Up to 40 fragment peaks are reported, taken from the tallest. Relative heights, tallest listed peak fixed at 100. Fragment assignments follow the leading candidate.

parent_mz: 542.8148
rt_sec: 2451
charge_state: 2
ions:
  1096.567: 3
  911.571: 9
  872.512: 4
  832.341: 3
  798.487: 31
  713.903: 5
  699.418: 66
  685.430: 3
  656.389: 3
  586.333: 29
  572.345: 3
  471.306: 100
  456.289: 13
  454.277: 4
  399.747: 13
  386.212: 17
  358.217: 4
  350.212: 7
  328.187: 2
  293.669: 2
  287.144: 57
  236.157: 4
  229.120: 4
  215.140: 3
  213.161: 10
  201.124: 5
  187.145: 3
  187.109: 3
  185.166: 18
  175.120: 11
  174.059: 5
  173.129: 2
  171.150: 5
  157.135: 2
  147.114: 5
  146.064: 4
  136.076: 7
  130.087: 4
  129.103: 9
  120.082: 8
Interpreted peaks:
a1 146.064
b1 174.059
y1 175.120
internal-LV-CO 185.166
internal-ID-CO 201.124
internal-LV 213.161
internal-ID 229.120
y4(2+) 236.157
b2 287.144
y5(2+) 293.669
internal-VID 328.187
y6(2+) 350.212
a3 358.217
b3 386.212
y7(2+) 399.747
y4-NH3 454.277
y8(2+) 456.289
y4 471.306
y5 586.333
y6 699.418
y7 798.487
y8 911.571
Shortlist:
1. [Acetyl]-MLVIDPAKR	99%
Calculated mass: 1083.6111 Da
Explained intensity: 85%
Backbone bonds with an ion: 6 of 8
Protein match: Mitogen-activated protein kinase 10 (MAPK10, P53779)
Position in protein: 339-347
Taxon: Homo sapiens
Order not shown by the fragments: P6-K8

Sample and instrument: The biological material was derived from Homo sapiens. Proteolysis was carried out with trypsin. Precursors were fragmented using HCD.